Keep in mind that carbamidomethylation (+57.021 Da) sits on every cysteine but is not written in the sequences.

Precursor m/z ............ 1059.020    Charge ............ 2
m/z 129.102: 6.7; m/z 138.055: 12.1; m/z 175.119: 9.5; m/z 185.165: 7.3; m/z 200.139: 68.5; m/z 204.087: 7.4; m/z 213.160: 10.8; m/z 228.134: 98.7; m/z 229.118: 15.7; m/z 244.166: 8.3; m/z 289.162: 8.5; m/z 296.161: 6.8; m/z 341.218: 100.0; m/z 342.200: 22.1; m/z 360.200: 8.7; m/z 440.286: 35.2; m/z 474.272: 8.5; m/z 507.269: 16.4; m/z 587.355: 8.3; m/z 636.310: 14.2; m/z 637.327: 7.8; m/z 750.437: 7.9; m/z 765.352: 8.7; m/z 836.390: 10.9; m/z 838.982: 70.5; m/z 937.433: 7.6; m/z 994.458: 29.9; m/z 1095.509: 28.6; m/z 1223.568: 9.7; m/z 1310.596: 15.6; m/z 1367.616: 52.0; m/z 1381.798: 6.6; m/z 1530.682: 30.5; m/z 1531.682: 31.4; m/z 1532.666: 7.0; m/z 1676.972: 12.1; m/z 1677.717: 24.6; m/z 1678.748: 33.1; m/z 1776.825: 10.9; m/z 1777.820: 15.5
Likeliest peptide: NIIVFYGSQTGTAEEFANR
Confidence: almost certain, 99%
Chemical formula: C94H141N25O31 | Backbone bonds with an ion: 17 of 18 | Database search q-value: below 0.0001 | Order taken from the database: N1-I2
Fragment matches: 341.22 [b3] | 228.13 [b2] | 200.14 [a2] | 1367.62 [y13] | 440.29 [b4] | 1531.68 [y14 isotope] | 1530.68 [y14] | 994.46 [y9] | 1095.51 [y10] | 507.27 [y4] | 1310.60 [y12] | 1777.82 [y16 isotope] | 636.31 [y5] | 1776.83 [y16] | 836.39 [y7] | 213.16 [int. IV] | 1223.57 [y11] | 175.12 [y1] | 360.20 [y3] | 765.35 [y6] | 289.16 [y2] | 587.36 [b5] | 937.43 [y8] | 185.17 [int. IV-CO]

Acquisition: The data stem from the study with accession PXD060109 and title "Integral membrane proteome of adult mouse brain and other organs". Organism of origin: Mus musculus. Sample conditions: genotype: wild type; material: kidney; extract: integral membrane fraction (carbonate-extracted); time: adult. Enzymatic digestion was performed using trypsin.